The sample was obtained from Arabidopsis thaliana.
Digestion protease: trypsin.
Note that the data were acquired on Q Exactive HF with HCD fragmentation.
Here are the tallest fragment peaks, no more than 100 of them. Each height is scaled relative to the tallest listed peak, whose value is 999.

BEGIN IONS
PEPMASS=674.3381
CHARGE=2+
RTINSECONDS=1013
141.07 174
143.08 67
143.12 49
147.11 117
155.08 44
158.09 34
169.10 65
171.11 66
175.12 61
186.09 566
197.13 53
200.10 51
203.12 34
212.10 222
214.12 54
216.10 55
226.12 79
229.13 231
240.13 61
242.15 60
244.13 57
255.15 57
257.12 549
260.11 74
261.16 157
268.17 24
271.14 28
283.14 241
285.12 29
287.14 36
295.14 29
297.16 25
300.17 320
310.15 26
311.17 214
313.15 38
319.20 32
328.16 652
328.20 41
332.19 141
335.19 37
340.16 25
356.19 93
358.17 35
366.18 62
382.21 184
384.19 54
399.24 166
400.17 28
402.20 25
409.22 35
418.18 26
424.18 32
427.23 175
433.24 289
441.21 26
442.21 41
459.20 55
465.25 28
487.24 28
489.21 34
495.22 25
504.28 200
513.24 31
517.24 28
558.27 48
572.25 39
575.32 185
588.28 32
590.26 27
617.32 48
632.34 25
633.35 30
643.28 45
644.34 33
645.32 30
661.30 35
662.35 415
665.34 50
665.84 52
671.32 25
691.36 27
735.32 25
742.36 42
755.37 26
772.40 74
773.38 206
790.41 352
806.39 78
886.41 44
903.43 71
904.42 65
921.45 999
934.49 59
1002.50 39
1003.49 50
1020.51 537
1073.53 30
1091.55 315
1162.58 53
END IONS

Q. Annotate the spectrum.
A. {"921.45": "y9", "328.16": "b5", "186.09": "b3", "257.12": "b4", "1020.51": "y10", "662.35": "y7", "790.41": "y8", "300.17": "a5", "1091.55": "y11", "433.24": "y4", "229.13": "a4", "773.38": "y8-NH3", "504.28": "y5", "575.32": "y6", "427.23": "b6", "399.24": "a6", "261.16": "y2", "332.19": "y3", "147.11": "y1", "260.11": "internal-MQ", "772.40": "y8-H2O", "903.43": "y9-H2O", "143.08": "internal-AA", "171.11": "internal-AV", "904.42": "y9-NH3", "242.15": "internal-AAV", "244.13": "y2-NH3", "216.10": "internal-QS", "214.12": "internal-AAA", "1162.58": "y12", "200.10": "internal-GAA", "1003.49": "y10-NH3", "143.12": "internal-AV-CO", "617.32": "y13 2+", "558.27": "b7", "1002.50": "y10-H2O", "287.14": "internal-QSA", "358.17": "internal-QSAA", "409.22": "b6-H2O", "158.09": "a3", "644.34": "y7-H2O", "645.32": "y7-NH3", "1073.53": "y11-H2O", "271.14": "internal-GAAA", "310.15": "b5-H2O", "418.18": "internal-MQSA"}

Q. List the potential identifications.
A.
* GGAAAVMQSAATANK (0.99)

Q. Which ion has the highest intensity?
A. The ion at m/z 921.45 is y9, corresponding to the last 9 residues (MQSAATANK), charge 1+.